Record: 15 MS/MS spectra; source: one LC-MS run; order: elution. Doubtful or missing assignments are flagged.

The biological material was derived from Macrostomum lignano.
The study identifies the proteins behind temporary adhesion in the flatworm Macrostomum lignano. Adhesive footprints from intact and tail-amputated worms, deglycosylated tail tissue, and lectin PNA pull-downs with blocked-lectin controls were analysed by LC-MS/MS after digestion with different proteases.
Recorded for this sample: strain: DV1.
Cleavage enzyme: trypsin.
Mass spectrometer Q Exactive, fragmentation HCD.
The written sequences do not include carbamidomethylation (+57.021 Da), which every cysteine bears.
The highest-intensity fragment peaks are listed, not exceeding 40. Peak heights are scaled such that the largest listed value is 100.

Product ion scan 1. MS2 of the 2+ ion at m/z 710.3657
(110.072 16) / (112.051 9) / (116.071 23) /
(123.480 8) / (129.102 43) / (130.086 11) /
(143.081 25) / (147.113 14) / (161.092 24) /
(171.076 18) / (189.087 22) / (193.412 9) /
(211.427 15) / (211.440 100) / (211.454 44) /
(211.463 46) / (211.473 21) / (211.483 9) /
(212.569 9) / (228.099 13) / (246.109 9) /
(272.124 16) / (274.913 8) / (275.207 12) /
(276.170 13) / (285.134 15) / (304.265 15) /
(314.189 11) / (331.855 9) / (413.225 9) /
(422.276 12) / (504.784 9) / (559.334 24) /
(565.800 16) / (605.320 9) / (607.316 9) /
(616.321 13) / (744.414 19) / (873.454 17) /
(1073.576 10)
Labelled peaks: {"y1 +K": 147.113, "y2 +K": 275.207, "y3 +F": 422.276, "y4 +H": 559.334, "y6 +GQ": 744.414, "y7 +E": 873.454, "y9 +SL": 1073.576, "y10++ +G": 565.800, "y11++ +T": 616.321, "b2 +ST": 189.087, "y1-H2O": 129.102, "y1-NH3": 130.086, "y11-H2O++": 607.316, "b2-H2O": 171.076, "b3-H2O": 272.124, "a2": 161.092, "int. TGS-H2O": 228.099, "int. TGS": 246.109, "H immonium": 110.072}
Shortlist:
#1 STTGSLEGQHFKK: secure
Cleavages seen: 9 of 12; Termini: one end was not made by the enzyme; Order not shown by the fragments: S1-T2, S5-L6, G8-Q9

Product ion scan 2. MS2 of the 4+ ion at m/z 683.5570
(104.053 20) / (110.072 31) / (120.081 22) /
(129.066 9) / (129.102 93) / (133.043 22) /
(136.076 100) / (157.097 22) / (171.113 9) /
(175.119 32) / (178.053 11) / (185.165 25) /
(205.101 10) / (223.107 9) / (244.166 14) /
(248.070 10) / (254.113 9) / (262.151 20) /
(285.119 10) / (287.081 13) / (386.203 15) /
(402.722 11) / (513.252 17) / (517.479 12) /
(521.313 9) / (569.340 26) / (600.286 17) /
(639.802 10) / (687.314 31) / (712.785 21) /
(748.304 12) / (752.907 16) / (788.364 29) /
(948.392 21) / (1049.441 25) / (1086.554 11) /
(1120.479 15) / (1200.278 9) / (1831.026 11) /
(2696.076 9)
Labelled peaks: {"y1 +R": 175.119, "y2 +S": 262.151, "y5 +GGH": 513.252, "y6 +S": 600.286, "y7 +S": 687.314, "y8 +T": 788.364, "y9 +C": 948.392, "y10 +T": 1049.441, "y11 +A": 1120.479, "y14++ +GSC": 712.785, "y15++ +A": 748.304, "b6": 569.340, "b11-H2O": 1086.554, "a2": 185.165, "int. AG": 129.066, "int. SC": 248.070, "M immonium": 104.053, "H immonium": 110.072, "C(cam) immonium": 133.043, "Y immonium": 136.076}
Shortlist:
#1 VLKGGNPSSYTMAGSCATCTSSGGHSR as its M+1 isotope: probable
Cleavages seen: 12 of 26; Order not shown by the fragments: V1-N6, P7-M12, G14-C16, G23-H25

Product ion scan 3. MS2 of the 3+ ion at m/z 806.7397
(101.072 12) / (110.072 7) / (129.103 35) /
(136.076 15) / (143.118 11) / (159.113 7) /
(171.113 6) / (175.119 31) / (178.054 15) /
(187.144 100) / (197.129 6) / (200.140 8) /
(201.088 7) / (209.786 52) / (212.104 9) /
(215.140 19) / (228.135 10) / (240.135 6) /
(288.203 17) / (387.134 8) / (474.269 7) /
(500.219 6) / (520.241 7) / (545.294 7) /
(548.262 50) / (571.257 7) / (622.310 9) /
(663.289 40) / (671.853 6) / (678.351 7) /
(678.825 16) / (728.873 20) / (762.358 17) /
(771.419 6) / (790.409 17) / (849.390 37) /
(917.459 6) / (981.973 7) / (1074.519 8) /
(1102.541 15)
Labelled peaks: {"y1 +R": 175.119, "y5": 548.262, "y6 +N(deam)": 663.289, "y7 +V": 762.358, "y8 +S": 849.390, "y20++": 1102.541, "b2 +TL": 215.140, "b12++": 671.853, "b13++ +N": 728.873, "b2-H2O": 197.129, "a2": 187.144, "int. LG-CO": 143.118, "int. LG": 171.113, "int. NI-CO": 200.140, "int. NI": 228.135, "Q immonium": 101.072}
Shortlist:
#1 TLGGKEIRQETENISVN(deam)GGCVR: probable
Cleavages seen: 8 of 21; Order not shown by the fragments: T1-L2, G3-E12, G18-V21

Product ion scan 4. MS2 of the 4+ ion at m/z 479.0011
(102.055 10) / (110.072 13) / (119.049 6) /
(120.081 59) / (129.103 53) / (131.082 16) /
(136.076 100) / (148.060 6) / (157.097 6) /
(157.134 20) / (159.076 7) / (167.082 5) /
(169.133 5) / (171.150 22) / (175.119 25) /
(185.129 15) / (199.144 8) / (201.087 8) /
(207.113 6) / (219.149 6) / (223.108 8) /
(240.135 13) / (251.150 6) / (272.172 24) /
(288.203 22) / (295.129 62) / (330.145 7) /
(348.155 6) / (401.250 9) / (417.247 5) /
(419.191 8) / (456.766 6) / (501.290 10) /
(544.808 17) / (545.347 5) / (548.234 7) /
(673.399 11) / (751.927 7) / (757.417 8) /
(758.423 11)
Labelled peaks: {"y1 +R": 175.119, "y2 +L": 288.203, "y3 +E": 417.247, "y5 +QK": 673.399, "y6++ +K": 401.250, "y8++ +AE": 501.290, "y9++ +S": 544.808, "b3 +PSY": 348.155, "b4 +A": 419.191, "b5 +E": 548.234, "y7-H2O++": 456.766, "b2-H2O": 167.082, "b3-H2O": 330.145, "a2": 157.097, "E immonium": 102.055, "Y immonium": 136.076}
Shortlist:
#1 PSYAEYLSAEKQKELR as its M+1 isotope: secure
Cleavages seen: 10 of 15; Order not shown by the fragments: P1-Y3, Y6-L7, A9-E10, Q12-K13

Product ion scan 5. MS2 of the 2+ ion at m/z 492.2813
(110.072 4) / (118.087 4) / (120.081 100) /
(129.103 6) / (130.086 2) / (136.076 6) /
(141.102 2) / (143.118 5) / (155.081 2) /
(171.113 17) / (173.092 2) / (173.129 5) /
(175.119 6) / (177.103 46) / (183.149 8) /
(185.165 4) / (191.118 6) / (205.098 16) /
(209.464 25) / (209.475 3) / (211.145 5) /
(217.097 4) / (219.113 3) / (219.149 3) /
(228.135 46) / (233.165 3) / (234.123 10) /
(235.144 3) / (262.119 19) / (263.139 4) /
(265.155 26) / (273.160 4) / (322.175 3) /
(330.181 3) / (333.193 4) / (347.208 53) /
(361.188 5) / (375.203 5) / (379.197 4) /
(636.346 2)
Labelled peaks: no assignments
Shortlist: no peptide assigned

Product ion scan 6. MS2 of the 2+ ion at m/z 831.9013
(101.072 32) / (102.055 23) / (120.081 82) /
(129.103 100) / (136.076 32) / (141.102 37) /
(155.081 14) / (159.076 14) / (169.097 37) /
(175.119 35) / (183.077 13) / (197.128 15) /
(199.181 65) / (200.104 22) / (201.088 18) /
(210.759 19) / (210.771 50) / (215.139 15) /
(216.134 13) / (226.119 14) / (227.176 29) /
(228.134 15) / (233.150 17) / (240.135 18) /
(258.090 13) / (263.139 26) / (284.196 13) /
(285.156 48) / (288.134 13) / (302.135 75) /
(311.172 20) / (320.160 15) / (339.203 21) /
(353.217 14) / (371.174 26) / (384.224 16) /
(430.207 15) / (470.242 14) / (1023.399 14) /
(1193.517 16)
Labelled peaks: {"y8": 1023.399, "y10 +GI": 1193.517, "b2 +IL": 227.176, "b3 +G": 284.196, "y1-H2O": 102.055, "b4-H2O": 353.217, "a2": 199.181}
Shortlist:
#1 ILGSVGIDCDEERVT: favoured

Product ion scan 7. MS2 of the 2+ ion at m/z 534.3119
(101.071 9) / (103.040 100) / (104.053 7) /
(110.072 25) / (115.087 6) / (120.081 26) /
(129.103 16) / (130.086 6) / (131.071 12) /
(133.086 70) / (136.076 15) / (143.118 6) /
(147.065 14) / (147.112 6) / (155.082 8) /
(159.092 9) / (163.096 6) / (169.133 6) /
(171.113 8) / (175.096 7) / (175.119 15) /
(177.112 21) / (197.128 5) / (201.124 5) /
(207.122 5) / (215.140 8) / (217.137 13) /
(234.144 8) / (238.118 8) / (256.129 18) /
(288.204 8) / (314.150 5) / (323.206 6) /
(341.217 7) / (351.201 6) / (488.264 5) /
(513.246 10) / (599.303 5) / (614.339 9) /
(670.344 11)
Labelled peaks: {"y1 +R": 175.119, "y4 +WHT": 599.303, "y5 +A": 670.344, "b2 +LG": 171.113, "a2": 143.118, "H immonium": 110.072, "W immonium": 159.092}
Shortlist:
#1 LGLLAWHTR as its M+1 isotope: favoured

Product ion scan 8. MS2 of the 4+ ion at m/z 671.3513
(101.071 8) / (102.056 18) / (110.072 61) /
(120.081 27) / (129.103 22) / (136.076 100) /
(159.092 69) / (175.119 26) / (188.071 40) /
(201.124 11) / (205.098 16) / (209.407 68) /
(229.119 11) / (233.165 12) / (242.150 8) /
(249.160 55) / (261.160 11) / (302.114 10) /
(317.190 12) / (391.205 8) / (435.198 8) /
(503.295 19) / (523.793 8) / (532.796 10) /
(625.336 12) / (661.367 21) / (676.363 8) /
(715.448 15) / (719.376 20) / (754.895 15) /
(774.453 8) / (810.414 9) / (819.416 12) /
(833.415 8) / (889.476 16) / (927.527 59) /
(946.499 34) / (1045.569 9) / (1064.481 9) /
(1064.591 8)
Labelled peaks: {"y1 +R": 175.119, "y4 +SLQ": 503.295, "y6 +LV": 715.448, "y8 +PD": 927.527, "y9 +H": 1064.591, "y9++": 532.796, "y11++ +GQ": 625.336, "y13++ +ST": 719.376, "y14++ +A": 754.895, "y15++ +E": 819.416, "b3 +YDR": 435.198, "b5 +LI": 661.367, "b6 +I": 774.453, "b7 +D": 889.476, "b8 +G": 946.499, "b9 +V": 1045.569, "y9-H2O++": 523.793, "y15-H2O++": 810.414, "int. SL": 201.124, "int. ID": 229.119, "int. LQ": 242.150, "Q immonium": 101.071, "E immonium": 102.056, "H immonium": 110.072, "Y immonium": 136.076}
Shortlist:
#1 YDRLIIDGVEASTGQHPDLVSLQR: secure
Cleavages seen: 14 of 23; Termini: one end was not made by the enzyme; Order not shown by the fragments: Y1-R3, S12-T13, G14-Q15, P17-D18, L19-V20, S21-Q23

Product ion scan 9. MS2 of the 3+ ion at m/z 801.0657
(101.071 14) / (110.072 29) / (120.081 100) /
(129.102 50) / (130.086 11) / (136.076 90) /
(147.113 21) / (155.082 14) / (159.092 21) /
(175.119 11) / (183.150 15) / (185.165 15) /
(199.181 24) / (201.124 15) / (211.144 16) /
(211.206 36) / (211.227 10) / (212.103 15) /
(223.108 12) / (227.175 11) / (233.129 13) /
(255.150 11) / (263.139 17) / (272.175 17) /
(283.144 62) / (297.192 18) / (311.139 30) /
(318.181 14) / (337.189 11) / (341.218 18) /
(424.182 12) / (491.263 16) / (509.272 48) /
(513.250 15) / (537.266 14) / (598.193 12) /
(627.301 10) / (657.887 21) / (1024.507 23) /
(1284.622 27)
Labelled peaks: {"y1 +K": 147.113, "y9": 1024.507, "y11 +PY": 1284.622, "b2 +YF": 311.139, "y1-H2O": 129.102, "y1-NH3": 130.086, "y2-NH3": 201.124, "a2": 283.144, "int. GP": 155.082, "int. LP-CO": 183.150, "int. LP": 211.144, "int. GPG": 212.103, "int. FLG": 318.181, "int. PDGPG": 424.182, "int. PDGPGL": 537.266, "H immonium": 110.072, "F immonium": 120.081, "Y immonium": 136.076}
Shortlist:
#1 YFLGVPDGPGLPYPSEHNELAK as its M+1 isotope: uncertain

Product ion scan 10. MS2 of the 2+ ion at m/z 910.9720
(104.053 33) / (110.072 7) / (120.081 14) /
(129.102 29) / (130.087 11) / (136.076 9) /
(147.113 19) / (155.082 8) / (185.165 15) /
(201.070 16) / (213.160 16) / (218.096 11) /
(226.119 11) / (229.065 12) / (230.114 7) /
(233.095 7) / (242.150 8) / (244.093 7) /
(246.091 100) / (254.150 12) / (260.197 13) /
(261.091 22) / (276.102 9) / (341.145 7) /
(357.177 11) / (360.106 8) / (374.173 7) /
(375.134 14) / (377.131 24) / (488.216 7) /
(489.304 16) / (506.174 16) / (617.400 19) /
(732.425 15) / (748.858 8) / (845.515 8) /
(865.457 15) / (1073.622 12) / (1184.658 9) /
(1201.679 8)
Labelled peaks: {"y1 +K": 147.113, "y2 +L": 260.197, "y4 +TQ": 489.304, "y5 +K": 617.400, "y6 +D": 732.425, "y7 +L": 845.515, "y9 +DL": 1073.622, "y10 +Q": 1201.679, "b2 +MN": 246.091, "b3 +M": 377.131, "b4 +E": 506.174, "y1-H2O": 129.102, "y1-NH3": 130.087, "y10-NH3": 1184.658, "b2-NH3": 229.065, "b3-NH3": 360.106, "a2": 218.096, "int. TQ": 230.114, "int. ME-CO": 233.095, "int. LQ": 242.150, "int. QD": 244.093, "int. ME": 261.091, "int. LQD": 357.177, "int. MEL": 374.173, "int. NME": 375.134, "int. NMEL": 488.216, "M immonium": 104.053}
Shortlist:
#1 MNMELQDLLDKTQLK as its M+1 isotope: secure
Cleavages seen: 11 of 14; Order not shown by the fragments: M1-N2, D7-L8, T12-Q13

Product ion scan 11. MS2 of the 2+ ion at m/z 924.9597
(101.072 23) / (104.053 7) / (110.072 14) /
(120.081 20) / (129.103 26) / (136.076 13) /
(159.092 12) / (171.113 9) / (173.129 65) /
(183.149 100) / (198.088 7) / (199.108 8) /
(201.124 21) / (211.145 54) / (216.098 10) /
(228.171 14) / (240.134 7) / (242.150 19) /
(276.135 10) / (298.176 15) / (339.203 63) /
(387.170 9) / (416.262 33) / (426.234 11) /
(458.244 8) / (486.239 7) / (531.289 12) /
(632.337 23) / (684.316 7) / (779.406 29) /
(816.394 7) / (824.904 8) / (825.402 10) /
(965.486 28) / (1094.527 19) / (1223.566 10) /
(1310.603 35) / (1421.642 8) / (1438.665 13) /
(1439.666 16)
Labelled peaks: {"y3 +RQL": 416.262, "y4 +D": 531.289, "y5 +T": 632.337, "y6 +F": 779.406, "y7 +W": 965.486, "y8 +E": 1094.527, "y9 +E": 1223.566, "y10 +S": 1310.603, "y11 +Q": 1438.665, "y13++ +PL": 824.904, "b2 +SL": 201.124, "b3 +P": 298.176, "y2-H2O": 242.150, "y11-NH3": 1421.642, "y13-NH3++": 816.394, "a2": 173.129, "int. LP-CO": 183.149, "int. QS-H2O": 198.088, "int. LP": 211.145, "int. QS": 216.098, "int. PLQ": 339.203, "int. PLQS": 426.234, "int. PLQSEE": 684.316, "Q immonium": 101.072, "F immonium": 120.081, "W immonium": 159.092, "y13++ iso1": 825.402, "y11 iso1": 1439.666}
Shortlist:
#1 SLPLQSEEWFTDRQL: secure
Cleavages seen: 11 of 14; Termini: one end was not made by the enzyme; Order not shown by the fragments: S1-L2, R13-L15

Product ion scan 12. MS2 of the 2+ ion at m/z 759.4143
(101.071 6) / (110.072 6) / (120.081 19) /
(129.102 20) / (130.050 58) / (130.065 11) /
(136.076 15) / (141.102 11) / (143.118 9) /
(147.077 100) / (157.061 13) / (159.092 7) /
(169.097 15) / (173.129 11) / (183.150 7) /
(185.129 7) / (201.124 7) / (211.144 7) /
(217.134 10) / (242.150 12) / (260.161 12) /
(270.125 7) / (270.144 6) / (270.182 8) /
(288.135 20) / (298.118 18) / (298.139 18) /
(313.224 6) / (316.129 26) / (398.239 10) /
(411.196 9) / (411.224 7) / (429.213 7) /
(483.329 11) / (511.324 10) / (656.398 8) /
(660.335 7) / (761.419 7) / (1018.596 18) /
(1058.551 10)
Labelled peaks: {"y9": 1018.596, "b2 +EW": 316.129, "b3 +L": 429.213, "y1-H2O": 129.102, "b2-H2O": 298.118, "b3-H2O": 411.196, "a2": 288.135, "int. PAT": 270.144, "int. PATLNY": 660.335, "Y immonium": 136.076, "W immonium": 159.092}
Shortlist:
#1 EWLAPATLNYIVK: uncertain

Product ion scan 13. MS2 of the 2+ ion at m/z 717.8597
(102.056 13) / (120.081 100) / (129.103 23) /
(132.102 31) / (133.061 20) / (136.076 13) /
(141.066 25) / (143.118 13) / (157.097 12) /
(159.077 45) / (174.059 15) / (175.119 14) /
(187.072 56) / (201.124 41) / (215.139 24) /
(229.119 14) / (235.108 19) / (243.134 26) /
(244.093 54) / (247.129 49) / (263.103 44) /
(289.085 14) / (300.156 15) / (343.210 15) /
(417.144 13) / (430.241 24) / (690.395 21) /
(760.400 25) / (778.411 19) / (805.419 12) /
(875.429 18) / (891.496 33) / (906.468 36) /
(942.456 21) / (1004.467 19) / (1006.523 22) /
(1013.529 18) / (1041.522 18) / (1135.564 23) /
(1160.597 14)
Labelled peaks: {"y1 +L": 132.102, "y2 +D": 247.129, "y6": 778.411, "y7 +I": 891.496, "y8 +D": 1006.523, "y9 +E": 1135.564, "b2 +GE": 187.072, "b3 +I": 300.156, "b8": 942.456, "b9 +V": 1041.522, "y2-H2O": 229.119, "y6-H2O": 760.400, "a2": 159.077, "a9": 1013.529, "int. EI-CO": 215.139, "int. FD-CO": 235.108, "int. EI": 243.134, "int. FD": 263.103, "E immonium": 102.056, "F immonium": 120.081}
Shortlist:
#1 GEIEDIREVFDL: secure
Cleavages seen: 9 of 11; Termini: one end was not made by the enzyme; Order not shown by the fragments: G1-E2, R7-E8

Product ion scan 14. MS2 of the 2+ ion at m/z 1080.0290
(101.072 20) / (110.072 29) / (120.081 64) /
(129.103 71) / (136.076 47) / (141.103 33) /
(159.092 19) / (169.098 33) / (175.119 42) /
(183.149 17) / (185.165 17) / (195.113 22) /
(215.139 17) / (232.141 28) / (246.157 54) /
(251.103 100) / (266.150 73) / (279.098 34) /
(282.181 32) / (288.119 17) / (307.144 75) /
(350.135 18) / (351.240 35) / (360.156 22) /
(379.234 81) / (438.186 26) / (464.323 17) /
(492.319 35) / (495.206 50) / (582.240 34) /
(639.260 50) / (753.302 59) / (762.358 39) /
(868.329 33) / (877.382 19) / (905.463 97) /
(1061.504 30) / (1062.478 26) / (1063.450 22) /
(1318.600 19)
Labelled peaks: {"y1 +R": 175.119, "y2 +A": 246.157, "y6": 762.358, "y7 +D": 877.382, "y9 +AI": 1061.504, "y11 +QE": 1318.600, "y16++": 905.463, "b2 +DY": 279.098, "b3 +A": 350.135, "a2": 251.103, "int. APP": 266.150, "int. PAL": 282.181, "int. PPAL": 379.234, "int. PPALI": 492.319, "Q immonium": 101.072, "Y immonium": 136.076}
Shortlist:
#1 DYAPPALIQEAIDNCLEAR: probable
Cleavages seen: 8 of 18; Termini: one end was not made by the enzyme; Order not shown by the fragments: D1-Y2, P4-I8, Q9-E10, A11-I12, N14-E17

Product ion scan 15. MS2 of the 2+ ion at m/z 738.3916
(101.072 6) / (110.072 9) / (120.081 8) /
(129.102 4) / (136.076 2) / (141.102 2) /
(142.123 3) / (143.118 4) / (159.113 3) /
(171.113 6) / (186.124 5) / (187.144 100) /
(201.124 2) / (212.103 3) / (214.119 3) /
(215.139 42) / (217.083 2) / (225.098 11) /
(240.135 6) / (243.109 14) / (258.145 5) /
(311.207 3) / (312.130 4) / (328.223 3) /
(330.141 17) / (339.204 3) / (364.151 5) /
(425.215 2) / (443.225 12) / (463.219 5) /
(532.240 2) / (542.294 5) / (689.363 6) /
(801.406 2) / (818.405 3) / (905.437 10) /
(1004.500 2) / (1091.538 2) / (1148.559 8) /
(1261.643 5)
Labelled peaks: {"y2 +HS": 243.109, "y3 +S": 330.141, "y4 +I": 443.225, "y5 +V": 542.294, "y6 +F": 689.363, "y7 +E": 818.405, "y8 +S": 905.437, "y9 +V": 1004.500, "y10 +S": 1091.538, "y11 +G": 1148.559, "y12 +L": 1261.643, "b2 +TI": 215.139, "b3 +L": 328.223, "y2-H2O": 225.098, "y3-H2O": 312.130, "y4-H2O": 425.215, "a2": 187.144, "int. LG-CO": 143.118, "int. LG": 171.113, "int. IS": 201.124, "int. SE": 217.083, "int. LGS-H2O": 240.135, "int. LGS": 258.145, "int. SEF": 364.151, "int. VSEF": 463.219, "H immonium": 110.072, "F immonium": 120.081}
Shortlist:
#1 TILGSVSEFVISHS: secure
Cleavages seen: 11 of 13; Termini: one end was not made by the enzyme; Order not shown by the fragments: T1-I2, H13-S14